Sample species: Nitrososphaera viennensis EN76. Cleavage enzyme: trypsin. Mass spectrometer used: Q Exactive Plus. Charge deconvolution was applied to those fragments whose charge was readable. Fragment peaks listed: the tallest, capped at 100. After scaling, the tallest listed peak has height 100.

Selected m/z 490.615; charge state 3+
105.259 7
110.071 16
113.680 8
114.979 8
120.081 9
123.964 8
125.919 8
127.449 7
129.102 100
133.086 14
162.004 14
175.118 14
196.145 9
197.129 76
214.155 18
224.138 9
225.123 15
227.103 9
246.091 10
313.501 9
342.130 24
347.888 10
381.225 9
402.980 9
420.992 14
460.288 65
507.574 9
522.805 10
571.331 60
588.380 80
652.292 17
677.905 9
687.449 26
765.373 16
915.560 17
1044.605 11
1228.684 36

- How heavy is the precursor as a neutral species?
  The expression (m/z − 1.00728) × 3 evaluates to 1468.823 Da.

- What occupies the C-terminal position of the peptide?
  Residue: arginine (R).

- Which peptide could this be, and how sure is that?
  QLSPEDIVKTALR
ID confidence: 99%
Other possibilities: none

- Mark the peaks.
    175.118 y1
  214.155 a2
  224.138 b2-H2O
  225.123 b2-NH3
  227.103 int(PE)
  342.130 int(PED)
  381.225 y10³⁺
  460.288 y4
  522.805 y9²⁺
  571.331 y10²⁺
  588.380 y5
  652.292 b6-H2O
  687.449 y6
  765.373 b7-H2O
  915.560 y8
  1044.605 y9
  1228.684 y11